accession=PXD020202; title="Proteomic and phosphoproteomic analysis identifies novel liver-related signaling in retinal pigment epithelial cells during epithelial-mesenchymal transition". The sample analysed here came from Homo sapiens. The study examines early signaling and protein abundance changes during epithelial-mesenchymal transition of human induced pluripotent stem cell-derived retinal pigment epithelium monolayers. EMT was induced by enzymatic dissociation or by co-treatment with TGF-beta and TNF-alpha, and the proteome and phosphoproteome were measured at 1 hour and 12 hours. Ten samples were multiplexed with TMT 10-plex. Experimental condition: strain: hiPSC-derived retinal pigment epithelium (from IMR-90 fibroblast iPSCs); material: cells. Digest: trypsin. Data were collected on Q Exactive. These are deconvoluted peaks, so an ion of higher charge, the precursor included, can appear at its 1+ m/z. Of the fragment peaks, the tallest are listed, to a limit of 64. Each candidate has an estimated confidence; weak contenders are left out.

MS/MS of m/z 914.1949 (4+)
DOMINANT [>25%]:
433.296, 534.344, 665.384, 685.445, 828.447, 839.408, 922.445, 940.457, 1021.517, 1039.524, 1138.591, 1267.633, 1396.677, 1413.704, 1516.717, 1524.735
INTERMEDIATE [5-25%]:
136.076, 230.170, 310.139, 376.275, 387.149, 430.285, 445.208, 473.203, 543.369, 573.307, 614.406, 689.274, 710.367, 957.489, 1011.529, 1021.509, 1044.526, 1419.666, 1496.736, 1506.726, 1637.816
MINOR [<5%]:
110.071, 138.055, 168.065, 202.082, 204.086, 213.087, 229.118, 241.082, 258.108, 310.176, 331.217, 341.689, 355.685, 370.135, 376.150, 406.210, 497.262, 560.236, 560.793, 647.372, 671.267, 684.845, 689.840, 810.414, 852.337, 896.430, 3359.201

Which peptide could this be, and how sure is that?
(tmt)-DIDHETVVEEQIIGENSPPDYSEYMTGK(tmt)
ID confidence: 99%
Not ruled out: -

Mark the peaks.
  1524.735 b(11)
  534.344 y(3)
  940.457 b(6)
  1396.677 b(10)
  1267.633 b(9)
  922.445 b(6)-H2O
  1039.524 b(7)
  665.384 y(4)
  433.296 y(2)
  1516.717 y(11)
  1138.591 b(8)
  1021.517 b(7)-H2O
  828.447 y(5)
  839.408 b(5)
  573.307 b(3)
  1637.816 b(12)
  310.139 int PPD
  230.170 cleaved tag
  376.275 y(1)
  1044.526 y(7)
  136.076 imm Y
  1419.666 y(10)
  710.367 b(4)
  1506.726 b(11)-H2O
  387.149 int EEQ
  430.285 a(2)
  1496.736 a(11)
  1011.529 a(7)
  689.274 int PPDYSE
  957.489 y(6)
  473.203 int PPDY
  213.087 int PD
  560.236 int PPDYS
  647.372 y(4)-H2O
  406.210 y(5)-NH3^2+
  355.685 b(4)^2+
  560.793 b(8)-H2O^2+
  229.118 int ID
  376.150 int PDY
  689.840 b(10)-H2O^2+
  110.071 imm H
  202.082 int NS
  810.414 b(12)-H2O^2+
  258.108 int EQ

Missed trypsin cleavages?
Zero.